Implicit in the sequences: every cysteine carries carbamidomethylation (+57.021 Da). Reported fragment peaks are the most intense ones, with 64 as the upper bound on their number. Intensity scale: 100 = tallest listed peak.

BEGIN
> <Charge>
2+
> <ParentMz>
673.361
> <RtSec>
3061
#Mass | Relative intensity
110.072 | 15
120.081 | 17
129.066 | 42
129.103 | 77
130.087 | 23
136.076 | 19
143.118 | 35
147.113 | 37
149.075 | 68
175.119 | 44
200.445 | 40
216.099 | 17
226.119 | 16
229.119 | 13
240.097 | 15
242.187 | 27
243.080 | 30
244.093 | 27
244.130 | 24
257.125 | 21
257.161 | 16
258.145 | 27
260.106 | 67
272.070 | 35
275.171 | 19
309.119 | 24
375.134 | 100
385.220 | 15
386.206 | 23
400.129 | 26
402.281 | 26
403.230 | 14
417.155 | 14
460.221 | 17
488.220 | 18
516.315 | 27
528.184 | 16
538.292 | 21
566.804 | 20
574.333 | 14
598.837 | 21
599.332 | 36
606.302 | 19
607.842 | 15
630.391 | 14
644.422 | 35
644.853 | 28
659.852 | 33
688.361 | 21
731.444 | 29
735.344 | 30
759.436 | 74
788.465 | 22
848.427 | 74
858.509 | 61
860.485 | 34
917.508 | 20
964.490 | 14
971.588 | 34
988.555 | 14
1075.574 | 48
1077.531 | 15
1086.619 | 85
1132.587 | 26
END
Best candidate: MQDLVDKLQQK
Confidence: secure, 99%
Molecular formula: C57H100N16O19S
Theoretical neutral mass: 1344.7071 Da
Intensity explained: 43%
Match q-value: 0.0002
Precursor neutral mass: 1344.707 Da
Order taken from the database: D6-K7
Peak annotations: 129.10: y1-18, 130.09: y1-17, 147.11: y1, 243.08: b2-17, 257.16: y2-18, 258.15: y2-17, 260.11: b2, 275.17: y2, 375.13: b3, 385.22: y3-18, 386.21: y3-17, 403.23: y3, 460.22: a4, 488.22: b4, 516.32: y4, 598.84: y10-18(2+), 599.33: y10-17(2+), 607.84: y10(2+), 759.44: y6, 858.51: y7, 971.59: y8, 1086.62: y9

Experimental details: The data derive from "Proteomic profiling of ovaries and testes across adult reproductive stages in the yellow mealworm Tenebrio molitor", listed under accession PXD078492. The specimen is from Tenebrio molitor. Conditions of this sample: material: ovary; time: 1 days post-eclosion. Digestion: trypsin. Run on Q Exactive HF, fragmented with HCD.